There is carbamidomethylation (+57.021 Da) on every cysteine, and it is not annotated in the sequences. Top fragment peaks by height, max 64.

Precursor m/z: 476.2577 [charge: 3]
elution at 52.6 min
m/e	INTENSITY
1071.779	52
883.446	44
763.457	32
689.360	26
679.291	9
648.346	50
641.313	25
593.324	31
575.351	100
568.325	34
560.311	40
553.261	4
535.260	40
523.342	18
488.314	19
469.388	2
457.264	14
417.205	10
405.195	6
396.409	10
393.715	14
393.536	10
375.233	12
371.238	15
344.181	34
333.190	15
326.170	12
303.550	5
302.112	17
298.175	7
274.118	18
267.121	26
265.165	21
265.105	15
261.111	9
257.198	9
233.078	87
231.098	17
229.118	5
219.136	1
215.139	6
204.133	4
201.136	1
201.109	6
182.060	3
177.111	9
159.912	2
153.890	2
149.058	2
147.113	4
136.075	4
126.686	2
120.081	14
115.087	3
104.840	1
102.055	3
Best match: TELLPSPEVQWK
Confidence: near certain, 99%
Mods: none | Theoretical neutral mass: 1425.7504 Da | Precursor mass error: +0.6 ppm | Matched intensity: 18% | Bonds covered: 8 of 11 | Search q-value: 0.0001 | Precursor neutral mass: 1425.751 Da
Peak labels: 560.311 is y4; 344.181 is b3; 689.360 is y5; 231.098 is b2; 333.190 is y2; 457.264 is b4; 393.715 is y6^2; 326.170 is b3-H2O; 147.113 is y1; 102.055 is imm(E)

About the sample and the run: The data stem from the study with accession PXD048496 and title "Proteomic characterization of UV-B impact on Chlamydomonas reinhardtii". Source species: Chlamydomonas reinhardtii. Conditions of this sample: material: cells, membrane-enriched pellet; treatment: UV-B; time: 16 h; medium: High Salt Medium. Protein digestion was performed with trypsin. Source instrument: Q Exactive HF.